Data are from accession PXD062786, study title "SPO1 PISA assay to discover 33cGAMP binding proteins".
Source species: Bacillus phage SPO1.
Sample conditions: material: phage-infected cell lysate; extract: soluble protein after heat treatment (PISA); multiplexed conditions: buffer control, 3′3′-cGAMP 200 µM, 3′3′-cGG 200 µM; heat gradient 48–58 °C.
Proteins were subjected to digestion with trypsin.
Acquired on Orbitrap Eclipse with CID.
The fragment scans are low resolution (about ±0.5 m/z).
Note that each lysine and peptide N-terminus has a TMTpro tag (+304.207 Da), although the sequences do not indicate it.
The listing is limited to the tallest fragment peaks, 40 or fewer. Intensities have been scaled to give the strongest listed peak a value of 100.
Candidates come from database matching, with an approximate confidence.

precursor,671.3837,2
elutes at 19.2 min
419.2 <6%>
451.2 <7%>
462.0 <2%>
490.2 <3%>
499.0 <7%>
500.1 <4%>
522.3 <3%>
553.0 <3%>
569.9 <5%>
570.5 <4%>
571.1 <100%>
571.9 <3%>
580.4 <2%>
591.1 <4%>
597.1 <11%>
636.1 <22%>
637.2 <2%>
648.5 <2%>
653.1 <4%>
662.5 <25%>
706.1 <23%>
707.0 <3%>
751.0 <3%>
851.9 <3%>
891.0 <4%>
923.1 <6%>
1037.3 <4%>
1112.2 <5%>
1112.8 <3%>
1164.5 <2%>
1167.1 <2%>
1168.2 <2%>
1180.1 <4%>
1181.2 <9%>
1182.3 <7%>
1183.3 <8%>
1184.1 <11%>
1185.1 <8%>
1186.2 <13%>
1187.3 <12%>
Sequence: NATDNAK, probability 99%
Error: -1.2 ppm
Bond coverage: 5 of 6
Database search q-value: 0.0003
Identified fragments: b1 (419.2); y1 (451.2); b2 (490.2); b3 (591.1); y3 (636.1); y3 M+1 (637.2); p-H2O^2+ (662.5); b4 (706.1); b4 M+1 (707.0); b6 (891.0)